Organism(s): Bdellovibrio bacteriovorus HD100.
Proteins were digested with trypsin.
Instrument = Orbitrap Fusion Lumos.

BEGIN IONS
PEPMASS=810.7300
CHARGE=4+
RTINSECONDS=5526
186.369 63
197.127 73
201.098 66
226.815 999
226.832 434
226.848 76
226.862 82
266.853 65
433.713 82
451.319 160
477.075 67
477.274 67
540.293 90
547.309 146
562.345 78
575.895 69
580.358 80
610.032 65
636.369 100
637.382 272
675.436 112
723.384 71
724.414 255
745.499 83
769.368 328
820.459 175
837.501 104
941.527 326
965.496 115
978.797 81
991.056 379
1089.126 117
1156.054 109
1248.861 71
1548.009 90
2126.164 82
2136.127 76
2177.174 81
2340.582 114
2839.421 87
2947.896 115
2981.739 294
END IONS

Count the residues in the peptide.
21 residues.

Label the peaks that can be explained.
y1 +K[TMTpro] at 451.319, y2 +E at 580.358, y3 +G at 637.382, y4 +S at 724.414, y5 +I at 837.501, b4 at 769.368, b6 +PV at 965.496, b9^2 +LEK[TMTpro] at 820.459, b11^2 +IE at 941.527, b12^2 +V at 991.056, b14^2 +PV at 1089.126, y2-H2O at 562.345, int. LEK[TMTpro] at 675.436

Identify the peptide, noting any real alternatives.
[TMTpro]-YDGEPVLEK[TMTpro]IEVPVLIISGEK[TMTpro]
Confidence: 99%

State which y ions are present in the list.
y1, y2, y3, y4 and y5.